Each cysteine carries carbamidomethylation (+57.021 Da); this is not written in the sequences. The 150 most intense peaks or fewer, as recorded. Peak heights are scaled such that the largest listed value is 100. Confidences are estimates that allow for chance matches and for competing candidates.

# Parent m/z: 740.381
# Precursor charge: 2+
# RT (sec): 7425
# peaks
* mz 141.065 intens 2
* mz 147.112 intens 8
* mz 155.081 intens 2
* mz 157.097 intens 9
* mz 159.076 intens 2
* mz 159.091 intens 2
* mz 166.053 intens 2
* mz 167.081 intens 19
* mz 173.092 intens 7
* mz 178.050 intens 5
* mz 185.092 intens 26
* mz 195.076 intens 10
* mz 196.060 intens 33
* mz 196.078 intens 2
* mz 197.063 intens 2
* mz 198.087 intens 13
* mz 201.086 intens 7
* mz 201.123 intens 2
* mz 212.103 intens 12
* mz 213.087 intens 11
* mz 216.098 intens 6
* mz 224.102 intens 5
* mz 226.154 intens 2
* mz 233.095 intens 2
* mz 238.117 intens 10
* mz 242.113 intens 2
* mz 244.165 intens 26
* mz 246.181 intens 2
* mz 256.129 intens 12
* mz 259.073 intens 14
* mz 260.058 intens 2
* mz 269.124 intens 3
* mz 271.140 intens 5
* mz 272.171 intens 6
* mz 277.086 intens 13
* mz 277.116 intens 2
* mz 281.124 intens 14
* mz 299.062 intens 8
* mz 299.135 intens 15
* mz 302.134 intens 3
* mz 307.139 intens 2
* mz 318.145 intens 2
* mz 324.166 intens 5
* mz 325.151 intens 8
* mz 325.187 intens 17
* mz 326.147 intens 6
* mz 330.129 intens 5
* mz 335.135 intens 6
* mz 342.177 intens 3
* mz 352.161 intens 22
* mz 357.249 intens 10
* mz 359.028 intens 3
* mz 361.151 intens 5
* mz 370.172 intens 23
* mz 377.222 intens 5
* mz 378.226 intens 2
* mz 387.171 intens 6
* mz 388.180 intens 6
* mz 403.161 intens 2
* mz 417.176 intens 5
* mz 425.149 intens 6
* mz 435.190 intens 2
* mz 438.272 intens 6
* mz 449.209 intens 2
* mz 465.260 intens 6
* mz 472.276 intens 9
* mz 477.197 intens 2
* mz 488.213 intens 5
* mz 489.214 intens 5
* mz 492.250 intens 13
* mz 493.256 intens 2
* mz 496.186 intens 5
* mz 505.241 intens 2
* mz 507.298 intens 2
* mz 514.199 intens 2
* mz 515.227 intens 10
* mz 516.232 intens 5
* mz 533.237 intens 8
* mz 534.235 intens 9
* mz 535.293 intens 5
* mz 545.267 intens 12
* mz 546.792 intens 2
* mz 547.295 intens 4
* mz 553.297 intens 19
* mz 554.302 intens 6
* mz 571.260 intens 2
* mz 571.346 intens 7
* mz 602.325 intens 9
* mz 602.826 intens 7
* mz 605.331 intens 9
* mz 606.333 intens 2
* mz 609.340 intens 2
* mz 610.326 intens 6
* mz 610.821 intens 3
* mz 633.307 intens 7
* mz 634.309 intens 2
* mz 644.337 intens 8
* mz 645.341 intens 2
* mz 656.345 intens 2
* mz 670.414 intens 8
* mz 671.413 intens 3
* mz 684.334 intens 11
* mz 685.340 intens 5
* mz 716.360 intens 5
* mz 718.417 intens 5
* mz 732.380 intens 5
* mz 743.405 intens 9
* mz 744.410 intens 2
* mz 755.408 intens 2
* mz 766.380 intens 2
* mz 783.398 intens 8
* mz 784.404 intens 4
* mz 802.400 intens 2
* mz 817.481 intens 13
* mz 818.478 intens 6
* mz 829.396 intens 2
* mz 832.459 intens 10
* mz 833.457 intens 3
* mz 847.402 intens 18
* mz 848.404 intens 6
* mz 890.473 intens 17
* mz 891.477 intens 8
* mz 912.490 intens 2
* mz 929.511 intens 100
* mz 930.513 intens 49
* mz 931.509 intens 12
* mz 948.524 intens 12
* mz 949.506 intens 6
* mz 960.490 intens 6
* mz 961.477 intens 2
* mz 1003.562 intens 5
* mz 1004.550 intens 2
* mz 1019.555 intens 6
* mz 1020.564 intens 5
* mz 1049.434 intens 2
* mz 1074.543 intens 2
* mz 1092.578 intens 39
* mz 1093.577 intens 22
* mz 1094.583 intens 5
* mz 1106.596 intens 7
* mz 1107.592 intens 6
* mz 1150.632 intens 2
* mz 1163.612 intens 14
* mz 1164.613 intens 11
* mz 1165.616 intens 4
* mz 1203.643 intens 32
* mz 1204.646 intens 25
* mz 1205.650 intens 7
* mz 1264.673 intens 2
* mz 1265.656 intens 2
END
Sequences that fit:
* GGTTAYPNLLDMVK 99%
Modifications: none
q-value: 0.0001
Source protein: Pyridoxine 5'-phosphate synthase (pdxJ, Q3V7R4)
Residues: 22-35
Taxon: Bdellovibrio bacteriovorus
Measured neutral mass: 1478.747 Da
Order not fixed by the main ion series: G1-T3
Peak assignments: 147.112: y1, 198.087: b3-H2O, 216.098: b3, 246.181: y2, 299.135: b4-H2O, 325.187: int(PNL), 370.172: b5-H2O, 377.222: y3, 378.226: y3 iso1, 388.180: b5, 438.272: int(PNLL), 465.260: y8 2+, 492.250: y4, 493.256: y4 iso1, 533.237: b6-H2O, 546.792: y9 2+, 553.297: int(PNLLD), 554.302: int(PNLLD) iso1, 605.331: y5, 606.333: y5 iso1, 684.334: int(PNLLDM), 685.340: int(PNLLDM) iso1, 718.417: y6, 832.459: y7, 833.457: y7 iso1, 912.490: y8-NH3, 929.511: y8, 930.513: y8 iso1, 931.509: y8 iso2, 1092.578: y9, 1093.577: y9 iso1, 1094.583: y9 iso2, 1163.612: y10, 1164.613: y10 iso1, 1165.616: y10 iso2, 1264.673: y11

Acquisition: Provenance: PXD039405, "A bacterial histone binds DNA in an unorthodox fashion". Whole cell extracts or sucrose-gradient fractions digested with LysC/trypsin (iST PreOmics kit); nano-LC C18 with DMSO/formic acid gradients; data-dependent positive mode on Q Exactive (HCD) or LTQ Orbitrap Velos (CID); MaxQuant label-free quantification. Experimental condition: organism: Bdellovibrio bacteriovorus; material: cells; extract: whole cell extract; method: Q Exactive, HCD, 120 min gradient. The digesting enzyme was trypsin. Fragment ions were generated by HCD.